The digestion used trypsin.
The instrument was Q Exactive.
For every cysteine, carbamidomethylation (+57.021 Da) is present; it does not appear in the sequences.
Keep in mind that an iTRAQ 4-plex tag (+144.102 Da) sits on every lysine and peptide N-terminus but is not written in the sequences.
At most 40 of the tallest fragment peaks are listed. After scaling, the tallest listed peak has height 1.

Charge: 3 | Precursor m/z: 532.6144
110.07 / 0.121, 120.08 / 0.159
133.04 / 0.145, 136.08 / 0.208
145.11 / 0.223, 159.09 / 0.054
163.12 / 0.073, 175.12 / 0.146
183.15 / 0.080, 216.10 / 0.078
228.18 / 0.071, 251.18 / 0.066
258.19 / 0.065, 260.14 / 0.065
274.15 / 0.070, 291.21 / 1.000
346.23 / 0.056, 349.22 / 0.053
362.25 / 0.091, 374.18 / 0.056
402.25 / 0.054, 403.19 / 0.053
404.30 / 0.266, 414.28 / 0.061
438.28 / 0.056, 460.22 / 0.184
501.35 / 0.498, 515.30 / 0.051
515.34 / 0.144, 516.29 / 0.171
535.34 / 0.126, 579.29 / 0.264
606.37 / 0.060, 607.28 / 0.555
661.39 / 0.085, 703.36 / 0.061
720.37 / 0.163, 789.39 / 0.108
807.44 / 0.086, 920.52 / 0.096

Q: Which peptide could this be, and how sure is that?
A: EEGFLSQCPIK (99%)

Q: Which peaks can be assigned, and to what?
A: [(291.21, "y1 +K"), (404.30, "y2 +I"), (501.35, "y3 +P"), (251.18, "y3^2+"), (661.39, "y4 +C"), (274.15, "b1 +E"), (403.19, "b2 +E"), (460.22, "b3 +G"), (607.28, "b4 +F"), (720.37, "b5 +L"), (789.39, "b6-H2O"), (579.29, "a4"), (216.10, "internal-SQ"), (120.08, "imm(F)"), (133.04, "imm(C(cam))"), (145.11, "tag ion")]

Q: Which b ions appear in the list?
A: b1, b2, b3, b4 and b5.

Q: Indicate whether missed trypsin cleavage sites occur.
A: No.

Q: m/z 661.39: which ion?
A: The ion observed at m/z 661.39 is y4. It represents the last 4 residues (CPIK), charge 1+.